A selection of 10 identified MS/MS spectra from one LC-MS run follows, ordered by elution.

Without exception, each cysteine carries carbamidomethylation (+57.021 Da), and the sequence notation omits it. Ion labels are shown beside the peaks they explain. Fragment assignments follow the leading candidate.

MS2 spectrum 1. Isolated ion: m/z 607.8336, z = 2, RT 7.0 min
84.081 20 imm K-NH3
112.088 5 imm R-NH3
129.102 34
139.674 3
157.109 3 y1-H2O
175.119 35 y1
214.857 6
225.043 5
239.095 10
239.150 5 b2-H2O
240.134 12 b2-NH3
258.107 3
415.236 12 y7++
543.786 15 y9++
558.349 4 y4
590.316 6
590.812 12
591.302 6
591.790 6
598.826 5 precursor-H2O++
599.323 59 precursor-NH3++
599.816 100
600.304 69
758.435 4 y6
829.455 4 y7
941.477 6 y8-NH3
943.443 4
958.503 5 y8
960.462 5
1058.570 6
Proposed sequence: KQEAAEINRR
Match probability: 0.99
Not ruled out: n/a

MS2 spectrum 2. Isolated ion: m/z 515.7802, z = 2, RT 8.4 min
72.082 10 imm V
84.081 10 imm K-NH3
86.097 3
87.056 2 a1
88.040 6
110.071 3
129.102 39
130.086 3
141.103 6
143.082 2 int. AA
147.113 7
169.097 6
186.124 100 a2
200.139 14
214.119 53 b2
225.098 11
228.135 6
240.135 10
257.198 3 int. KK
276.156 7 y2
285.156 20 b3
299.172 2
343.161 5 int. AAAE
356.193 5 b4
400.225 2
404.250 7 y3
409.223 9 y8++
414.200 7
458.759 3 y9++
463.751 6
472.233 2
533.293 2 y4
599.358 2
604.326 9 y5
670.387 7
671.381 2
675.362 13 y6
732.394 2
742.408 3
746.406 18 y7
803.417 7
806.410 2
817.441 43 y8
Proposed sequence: NVAAAAEKKE
Match probability: 0.99
Not ruled out: n/a

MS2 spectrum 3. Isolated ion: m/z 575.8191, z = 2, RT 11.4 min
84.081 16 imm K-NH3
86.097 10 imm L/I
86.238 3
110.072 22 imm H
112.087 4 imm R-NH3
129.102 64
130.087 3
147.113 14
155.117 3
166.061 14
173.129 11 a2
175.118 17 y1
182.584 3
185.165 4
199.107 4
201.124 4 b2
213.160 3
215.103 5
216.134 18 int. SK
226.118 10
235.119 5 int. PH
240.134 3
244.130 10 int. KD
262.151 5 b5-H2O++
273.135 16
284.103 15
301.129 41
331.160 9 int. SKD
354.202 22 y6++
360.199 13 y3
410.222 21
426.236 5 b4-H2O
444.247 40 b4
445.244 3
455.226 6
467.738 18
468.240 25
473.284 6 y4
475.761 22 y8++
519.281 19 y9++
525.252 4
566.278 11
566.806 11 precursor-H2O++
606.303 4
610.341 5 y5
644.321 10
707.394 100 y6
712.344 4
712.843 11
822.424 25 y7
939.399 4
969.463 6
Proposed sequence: LSKDPHIANR
Match probability: 0.99
Not ruled out: n/a

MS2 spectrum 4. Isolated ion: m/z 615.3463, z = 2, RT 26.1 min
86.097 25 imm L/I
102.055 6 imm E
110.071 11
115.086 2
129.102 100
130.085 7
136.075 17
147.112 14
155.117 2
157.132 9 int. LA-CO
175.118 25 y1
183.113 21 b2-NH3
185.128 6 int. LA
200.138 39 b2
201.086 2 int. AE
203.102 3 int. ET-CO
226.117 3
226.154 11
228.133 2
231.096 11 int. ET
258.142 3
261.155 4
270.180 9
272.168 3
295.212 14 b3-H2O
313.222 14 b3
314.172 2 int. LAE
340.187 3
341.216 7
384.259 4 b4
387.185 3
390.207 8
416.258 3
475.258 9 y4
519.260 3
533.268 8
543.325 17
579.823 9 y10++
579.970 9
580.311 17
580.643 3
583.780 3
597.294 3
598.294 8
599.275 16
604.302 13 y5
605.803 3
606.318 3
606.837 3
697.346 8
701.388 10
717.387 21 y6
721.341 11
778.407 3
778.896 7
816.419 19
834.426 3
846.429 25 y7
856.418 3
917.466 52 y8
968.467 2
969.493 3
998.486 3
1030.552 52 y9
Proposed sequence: AKLAELETAQR
Match probability: 0.99
Not ruled out: n/a

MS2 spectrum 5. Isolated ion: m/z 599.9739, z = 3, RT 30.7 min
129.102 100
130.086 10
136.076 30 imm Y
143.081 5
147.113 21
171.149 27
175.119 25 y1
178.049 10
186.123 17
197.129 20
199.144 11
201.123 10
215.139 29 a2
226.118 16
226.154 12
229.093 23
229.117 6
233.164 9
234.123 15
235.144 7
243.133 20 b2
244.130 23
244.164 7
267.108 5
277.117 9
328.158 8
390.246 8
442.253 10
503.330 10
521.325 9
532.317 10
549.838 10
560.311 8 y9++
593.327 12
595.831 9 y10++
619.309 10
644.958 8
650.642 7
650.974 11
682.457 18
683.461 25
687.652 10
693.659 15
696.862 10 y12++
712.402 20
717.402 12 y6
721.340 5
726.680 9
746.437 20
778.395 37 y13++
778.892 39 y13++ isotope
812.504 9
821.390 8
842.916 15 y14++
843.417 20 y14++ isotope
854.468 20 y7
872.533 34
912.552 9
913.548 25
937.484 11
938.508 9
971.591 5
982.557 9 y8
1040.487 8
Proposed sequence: LEYSDAHKHLVQAMR
Match probability: 0.99
Not ruled out: n/a

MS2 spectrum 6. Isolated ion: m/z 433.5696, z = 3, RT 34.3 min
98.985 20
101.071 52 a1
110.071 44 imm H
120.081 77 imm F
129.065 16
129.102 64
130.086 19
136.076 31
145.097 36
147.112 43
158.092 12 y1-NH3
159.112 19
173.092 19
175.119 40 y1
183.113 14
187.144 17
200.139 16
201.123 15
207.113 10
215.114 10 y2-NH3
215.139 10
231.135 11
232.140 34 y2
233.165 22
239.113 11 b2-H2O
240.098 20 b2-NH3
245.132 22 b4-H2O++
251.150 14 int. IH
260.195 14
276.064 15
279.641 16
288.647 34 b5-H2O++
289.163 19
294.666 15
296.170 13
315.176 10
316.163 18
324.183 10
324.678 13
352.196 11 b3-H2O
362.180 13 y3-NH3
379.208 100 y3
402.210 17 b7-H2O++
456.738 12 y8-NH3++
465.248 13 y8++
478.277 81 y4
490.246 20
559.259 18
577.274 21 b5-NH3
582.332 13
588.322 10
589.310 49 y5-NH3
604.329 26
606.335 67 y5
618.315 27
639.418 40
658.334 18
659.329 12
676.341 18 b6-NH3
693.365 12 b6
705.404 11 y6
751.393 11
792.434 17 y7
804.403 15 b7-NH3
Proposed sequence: QQIHSVQVFGR
Match probability: 0.99
Not ruled out: n/a

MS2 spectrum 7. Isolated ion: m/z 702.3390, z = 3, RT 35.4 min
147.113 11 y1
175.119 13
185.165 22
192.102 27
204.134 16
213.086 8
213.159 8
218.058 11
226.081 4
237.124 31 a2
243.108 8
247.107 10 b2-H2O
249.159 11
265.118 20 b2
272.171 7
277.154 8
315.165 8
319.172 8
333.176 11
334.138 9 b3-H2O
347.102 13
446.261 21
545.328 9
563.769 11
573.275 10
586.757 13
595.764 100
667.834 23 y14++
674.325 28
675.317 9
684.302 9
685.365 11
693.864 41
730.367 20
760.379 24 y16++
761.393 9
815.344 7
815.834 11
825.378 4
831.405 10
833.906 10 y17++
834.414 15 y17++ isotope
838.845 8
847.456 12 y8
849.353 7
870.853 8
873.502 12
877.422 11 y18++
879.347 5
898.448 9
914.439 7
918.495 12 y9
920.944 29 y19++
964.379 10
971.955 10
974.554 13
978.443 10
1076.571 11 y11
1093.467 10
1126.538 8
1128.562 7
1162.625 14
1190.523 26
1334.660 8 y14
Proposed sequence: YTSSFNAGSNGTASAADRLSK
Match probability: 0.90
Not ruled out: n/a
Looks chimeric with: QNSTTNTLVIEGK (2+, m/z 702.87): 204.134 -> y2 | 243.108 -> b2 | 333.176 -> y3 | 446.261 -> y4 | 545.328 -> y5 | 873.502 -> y8 | 974.554 -> y9 | 1162.625 -> y11

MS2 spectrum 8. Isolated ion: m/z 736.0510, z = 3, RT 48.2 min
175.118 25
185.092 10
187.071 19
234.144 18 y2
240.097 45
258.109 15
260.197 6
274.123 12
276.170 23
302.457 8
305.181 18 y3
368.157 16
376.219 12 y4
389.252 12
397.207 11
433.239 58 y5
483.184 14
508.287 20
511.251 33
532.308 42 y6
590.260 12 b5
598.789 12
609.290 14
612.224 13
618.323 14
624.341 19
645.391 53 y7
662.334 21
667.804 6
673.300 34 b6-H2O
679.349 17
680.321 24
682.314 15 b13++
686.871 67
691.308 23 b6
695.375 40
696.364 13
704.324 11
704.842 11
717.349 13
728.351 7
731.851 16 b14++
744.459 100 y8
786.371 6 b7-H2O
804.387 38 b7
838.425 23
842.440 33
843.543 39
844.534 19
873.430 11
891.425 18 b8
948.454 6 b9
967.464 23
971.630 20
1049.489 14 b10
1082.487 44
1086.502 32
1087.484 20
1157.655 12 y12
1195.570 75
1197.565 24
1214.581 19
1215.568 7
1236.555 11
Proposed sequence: KM[Oxidation]QDATISGTGEQVVLVGAASK
Match probability: 0.99
Not ruled out: n/a

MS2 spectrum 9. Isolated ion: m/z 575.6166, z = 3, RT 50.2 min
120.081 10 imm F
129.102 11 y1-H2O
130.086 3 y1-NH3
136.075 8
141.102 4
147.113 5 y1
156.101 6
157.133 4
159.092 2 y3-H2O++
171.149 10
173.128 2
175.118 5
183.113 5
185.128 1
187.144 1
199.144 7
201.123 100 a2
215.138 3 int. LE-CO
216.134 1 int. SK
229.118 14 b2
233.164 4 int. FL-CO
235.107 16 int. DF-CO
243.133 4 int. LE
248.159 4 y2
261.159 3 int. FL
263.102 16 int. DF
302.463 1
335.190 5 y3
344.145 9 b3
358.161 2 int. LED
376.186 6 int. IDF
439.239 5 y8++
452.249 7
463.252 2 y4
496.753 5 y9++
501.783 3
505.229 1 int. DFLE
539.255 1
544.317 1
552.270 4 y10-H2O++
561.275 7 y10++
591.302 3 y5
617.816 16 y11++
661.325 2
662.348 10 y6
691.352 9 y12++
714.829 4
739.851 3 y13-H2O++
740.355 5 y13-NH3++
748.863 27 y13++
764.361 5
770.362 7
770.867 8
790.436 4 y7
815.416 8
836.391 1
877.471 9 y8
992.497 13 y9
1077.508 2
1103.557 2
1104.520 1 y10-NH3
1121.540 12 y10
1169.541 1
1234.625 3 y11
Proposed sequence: DIDFLEDSKAQQSTK
Match probability: 0.99
Not ruled out: n/a

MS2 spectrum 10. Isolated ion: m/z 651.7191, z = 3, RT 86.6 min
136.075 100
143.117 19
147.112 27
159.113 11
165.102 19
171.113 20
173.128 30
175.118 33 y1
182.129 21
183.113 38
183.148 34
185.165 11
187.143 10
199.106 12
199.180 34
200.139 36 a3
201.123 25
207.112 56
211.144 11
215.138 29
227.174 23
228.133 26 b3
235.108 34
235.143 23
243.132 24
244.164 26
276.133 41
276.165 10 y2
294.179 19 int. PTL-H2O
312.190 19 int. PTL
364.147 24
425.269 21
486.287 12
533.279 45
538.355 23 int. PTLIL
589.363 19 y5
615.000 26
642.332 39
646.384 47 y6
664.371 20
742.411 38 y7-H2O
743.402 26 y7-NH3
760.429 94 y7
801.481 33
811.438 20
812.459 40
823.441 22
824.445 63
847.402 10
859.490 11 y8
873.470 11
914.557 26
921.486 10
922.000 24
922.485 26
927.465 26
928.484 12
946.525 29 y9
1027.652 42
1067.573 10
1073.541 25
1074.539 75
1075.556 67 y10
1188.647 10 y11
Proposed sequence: AGVPTLILLESVNGTVLTR
Match probability: 0.99
Not ruled out: n/a

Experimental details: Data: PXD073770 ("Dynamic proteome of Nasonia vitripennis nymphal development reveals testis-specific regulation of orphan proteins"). The sample analysed here came from Nasonia vitripennis. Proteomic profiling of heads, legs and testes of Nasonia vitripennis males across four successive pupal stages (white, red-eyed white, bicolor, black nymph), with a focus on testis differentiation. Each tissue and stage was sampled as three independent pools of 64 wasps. The proteins underwent trypsin digestion. Instrument used: Q Exactive HF.